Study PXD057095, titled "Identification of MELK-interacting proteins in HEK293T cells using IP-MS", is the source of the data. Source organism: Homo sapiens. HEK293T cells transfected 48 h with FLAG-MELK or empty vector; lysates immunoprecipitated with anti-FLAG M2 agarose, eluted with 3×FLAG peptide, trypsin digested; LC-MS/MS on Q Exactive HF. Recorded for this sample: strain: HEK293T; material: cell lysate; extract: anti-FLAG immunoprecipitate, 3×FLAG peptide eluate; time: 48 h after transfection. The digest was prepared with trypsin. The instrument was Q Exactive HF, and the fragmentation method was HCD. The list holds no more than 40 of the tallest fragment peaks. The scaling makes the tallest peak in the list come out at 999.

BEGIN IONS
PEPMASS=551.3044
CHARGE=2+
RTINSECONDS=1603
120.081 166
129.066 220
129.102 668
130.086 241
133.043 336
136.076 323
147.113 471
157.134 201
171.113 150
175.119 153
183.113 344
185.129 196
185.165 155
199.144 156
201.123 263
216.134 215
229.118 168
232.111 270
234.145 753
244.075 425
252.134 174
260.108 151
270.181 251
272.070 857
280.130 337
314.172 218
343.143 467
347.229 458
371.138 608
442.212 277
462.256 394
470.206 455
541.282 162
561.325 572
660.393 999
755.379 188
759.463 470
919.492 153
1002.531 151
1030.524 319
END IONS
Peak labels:
y1	147.113
y2	234.145
y3	347.229
y4	462.256
y5	561.325
y6	660.393
y7	759.463
y8	919.492
y9	1002.531
b2	183.113
b3	343.143
b4	442.212
b5	541.282
b7	755.379
y1-H2O	129.102
y1-NH3	130.086
y2-H2O	216.134
VV internal	199.144
IS internal	201.123
DI internal	229.118
C[+57.0215]V-CO internal	232.111
T[-18.0106]C[+57.0215] internal	244.075
C[+57.0215]V internal	260.108
VVD internal	314.172
imm. C(cam)	133.043
Hits: {"VT[-18.0106]C[+57.0215]VVVDISK": "90%"}
Modifications: dehydration on T2 and carbamidomethylation on C3
Chemical formula: C48H84N12O15S
Calculated monoisotopic mass: 1100.5900 Da
Mass error: +3.9 ppm
Explained intensity: 66%
Measured neutral mass: 1100.594 Da
Order not shown by the fragments: none